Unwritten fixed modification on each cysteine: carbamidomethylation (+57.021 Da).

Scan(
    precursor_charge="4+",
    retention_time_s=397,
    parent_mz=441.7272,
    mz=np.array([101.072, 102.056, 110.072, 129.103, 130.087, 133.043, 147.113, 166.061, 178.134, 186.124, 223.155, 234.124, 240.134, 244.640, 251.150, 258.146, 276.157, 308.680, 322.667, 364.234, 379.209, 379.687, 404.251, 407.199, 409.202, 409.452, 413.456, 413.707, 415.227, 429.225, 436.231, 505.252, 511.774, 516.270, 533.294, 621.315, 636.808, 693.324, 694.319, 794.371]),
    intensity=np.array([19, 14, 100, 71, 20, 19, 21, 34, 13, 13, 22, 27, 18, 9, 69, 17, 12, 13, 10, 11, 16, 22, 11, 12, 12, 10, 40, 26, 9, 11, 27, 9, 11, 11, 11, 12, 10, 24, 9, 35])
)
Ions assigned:
101.072 → imm(Q)
102.056 → imm(E)
110.072 → imm(H)
129.103 → y1-H2O
130.087 → y1-NH3
133.043 → imm(C(cam))
147.113 → y1
223.155 → a2
251.150 → b2
258.146 → y2-H2O
276.157 → y2
364.234 → b3
379.209 → b6++
404.251 → y3
413.456 → y13++++
413.707 → y13++++ isotope
436.231 → b7++
505.252 → y12+++
516.270 → y4-NH3
533.294 → y4
636.808 → y10++
693.324 → y5
794.371 → y6
Top candidate: LHLQHQNVTCEKEK, probability 0.99
Molecular formula: C74H122N24O24S
Calculated monoisotopic mass: 1762.8785 Da
Precursor error: +0.7 ppm
Intensity explained: 72%
Bond coverage: 12 of 13
Observed mass: 1762.880 Da

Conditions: The material is from Homo sapiens. Conditions of this sample: material: ejaculated spermatozoa. Digestion of the proteins employed trypsin. Ions fragmented via HCD.